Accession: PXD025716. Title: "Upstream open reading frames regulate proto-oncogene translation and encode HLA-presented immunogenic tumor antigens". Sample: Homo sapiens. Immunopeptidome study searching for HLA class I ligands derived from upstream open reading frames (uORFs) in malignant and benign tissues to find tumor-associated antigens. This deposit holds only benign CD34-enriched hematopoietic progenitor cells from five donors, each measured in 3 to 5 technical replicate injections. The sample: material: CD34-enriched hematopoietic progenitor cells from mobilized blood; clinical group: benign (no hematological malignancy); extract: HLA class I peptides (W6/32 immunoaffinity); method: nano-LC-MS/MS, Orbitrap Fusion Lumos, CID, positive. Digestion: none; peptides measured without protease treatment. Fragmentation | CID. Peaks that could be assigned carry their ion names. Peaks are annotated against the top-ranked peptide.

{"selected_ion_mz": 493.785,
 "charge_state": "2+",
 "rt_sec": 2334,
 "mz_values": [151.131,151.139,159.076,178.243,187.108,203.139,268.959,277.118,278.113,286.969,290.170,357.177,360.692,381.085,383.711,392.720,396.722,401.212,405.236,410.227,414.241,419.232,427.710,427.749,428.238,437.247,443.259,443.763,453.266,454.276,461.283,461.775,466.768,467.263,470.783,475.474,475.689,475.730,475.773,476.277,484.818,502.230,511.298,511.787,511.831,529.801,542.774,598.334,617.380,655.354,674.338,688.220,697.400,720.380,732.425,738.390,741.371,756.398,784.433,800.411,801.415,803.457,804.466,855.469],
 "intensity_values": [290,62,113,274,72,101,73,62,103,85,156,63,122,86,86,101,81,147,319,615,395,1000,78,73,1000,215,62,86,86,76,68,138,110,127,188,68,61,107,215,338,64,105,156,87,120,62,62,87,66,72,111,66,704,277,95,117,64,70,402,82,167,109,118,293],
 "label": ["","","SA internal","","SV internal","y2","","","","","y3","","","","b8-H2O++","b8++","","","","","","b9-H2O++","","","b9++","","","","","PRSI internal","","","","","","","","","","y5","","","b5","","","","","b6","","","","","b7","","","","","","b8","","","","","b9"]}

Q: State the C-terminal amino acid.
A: Leucine or isoleucine (L/I)

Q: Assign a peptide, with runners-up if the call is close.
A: GPRSISVSAL (almost certain)

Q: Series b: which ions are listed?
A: b5, b6, b7, b8 and b9.